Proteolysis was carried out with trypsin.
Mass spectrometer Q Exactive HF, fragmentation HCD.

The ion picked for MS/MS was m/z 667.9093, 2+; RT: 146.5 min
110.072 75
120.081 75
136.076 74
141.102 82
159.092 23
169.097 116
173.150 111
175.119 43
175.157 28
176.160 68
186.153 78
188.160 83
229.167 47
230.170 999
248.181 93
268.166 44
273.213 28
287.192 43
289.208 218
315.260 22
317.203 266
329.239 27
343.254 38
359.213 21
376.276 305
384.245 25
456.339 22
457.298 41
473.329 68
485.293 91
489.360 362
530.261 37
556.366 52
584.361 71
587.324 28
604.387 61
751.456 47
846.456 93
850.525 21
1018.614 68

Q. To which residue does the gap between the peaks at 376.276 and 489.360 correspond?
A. Gap: 113.084 | Match: leucine or isoleucine (L/I) | Residue mass: 113.084

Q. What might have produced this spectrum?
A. [TMT6plex]-SPAVFDLK[TMT6plex]
Conf.: 0.99

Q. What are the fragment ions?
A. 120.081 is imm(F) | 141.102 is internal PA-CO | 169.097 is internal PA | 230.170 is intact tag | 268.166 is internal PAV | 289.208 is a1 | 317.203 is b1 | 376.276 is y1 | 457.298 is a3 | 485.293 is b3 | 489.360 is y2 | 530.261 is internal PAVFD | 556.366 is a4 | 584.361 is b4 | 604.387 is y3 | 751.456 is y4 | 846.456 is b6 | 850.525 is y5 | 1018.614 is y7

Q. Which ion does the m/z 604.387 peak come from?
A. What appears at m/z 604.387 is y3, namely the last 3 residues (DLK), charge 1+.

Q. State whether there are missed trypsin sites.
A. None.